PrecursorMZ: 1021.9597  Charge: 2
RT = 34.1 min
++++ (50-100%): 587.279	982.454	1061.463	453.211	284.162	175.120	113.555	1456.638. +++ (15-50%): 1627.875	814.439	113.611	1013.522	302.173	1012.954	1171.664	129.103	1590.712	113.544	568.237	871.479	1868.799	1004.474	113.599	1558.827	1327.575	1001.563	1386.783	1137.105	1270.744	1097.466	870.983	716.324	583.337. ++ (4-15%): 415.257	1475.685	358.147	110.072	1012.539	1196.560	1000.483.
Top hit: SREVDEMVDTALEDYDR (secure)
Formula: C83H131N23O35S
Explained intensity: 48%
Protein's organism: Nitratidesulfovibrio vulgaris
Order not shown by the fragments: S1-D5, T10-E13, Y15-D16
What each peak is:
ion	m/z
y(1)	175.120
y(3)	453.211
y(4)	568.237
b(5)	587.279
b(6)	716.324
y(8)	982.454
p-H2O++	1012.954
b(9)	1061.463
y(9)	1097.466
y(10)	1196.560
y(11)	1327.575
y(12)	1456.638
b(13)	1475.685
b(14)	1590.712
b(16)	1868.799

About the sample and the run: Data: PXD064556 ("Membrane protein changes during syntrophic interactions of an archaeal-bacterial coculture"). The study's record names Nitratidesulfovibrio vulgaris str. Hildenborough and Methanococcus maripaludis S2. Recorded for this sample: material: whole cells; medium: CCMA medium, anaerobic, 37 °C; time: stationary phase. The proteins were cleaved with trypsin. Acquired on Orbitrap Exploris 480 with HCD.